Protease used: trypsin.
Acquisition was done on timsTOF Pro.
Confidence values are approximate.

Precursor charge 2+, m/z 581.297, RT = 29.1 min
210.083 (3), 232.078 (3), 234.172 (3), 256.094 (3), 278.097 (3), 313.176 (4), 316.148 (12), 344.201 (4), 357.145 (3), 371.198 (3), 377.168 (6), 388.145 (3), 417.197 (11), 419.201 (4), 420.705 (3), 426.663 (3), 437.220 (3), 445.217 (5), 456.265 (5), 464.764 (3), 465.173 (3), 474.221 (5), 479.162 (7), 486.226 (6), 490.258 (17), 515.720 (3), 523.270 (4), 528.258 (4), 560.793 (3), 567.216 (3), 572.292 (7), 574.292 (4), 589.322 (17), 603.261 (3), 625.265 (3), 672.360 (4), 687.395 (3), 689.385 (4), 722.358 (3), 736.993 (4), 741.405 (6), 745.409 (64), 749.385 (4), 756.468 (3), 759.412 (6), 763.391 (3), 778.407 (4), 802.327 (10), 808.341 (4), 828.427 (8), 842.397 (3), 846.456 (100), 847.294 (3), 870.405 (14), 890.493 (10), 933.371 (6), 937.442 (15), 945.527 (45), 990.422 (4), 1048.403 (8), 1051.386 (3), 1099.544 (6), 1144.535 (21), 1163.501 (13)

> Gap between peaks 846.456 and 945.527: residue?
Spacing 99.071 -> valine (V), residue mass 99.068.

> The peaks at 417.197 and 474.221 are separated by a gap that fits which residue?
Subtraction gives 57.024, which matches the residue mass of glycine (G) (57.021).

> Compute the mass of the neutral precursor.
The neutral mass is 1160.579 Da, from (m/z − 1.00728) × 2.

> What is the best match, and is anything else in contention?
TDVTGVVLDDK
Probability: 90%

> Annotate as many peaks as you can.
- b3, 316.148
- y3, 377.168
- b4, 417.197
- b5, 474.221
- y4, 490.258
- precursor-H2O^2+, 572.292
- y5, 589.322
- b7, 672.360
- y7, 745.409
- y8, 846.456
- y9, 945.527

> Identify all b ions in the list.
b3, b4, b5 and b7.

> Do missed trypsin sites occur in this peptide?
None.

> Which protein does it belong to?
SusC-like TonB-dependent receptor (Fjoh_3127, A5FF77), residues 24 to 34.

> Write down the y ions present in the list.
y3, y4, y5, y7, y8 and y9.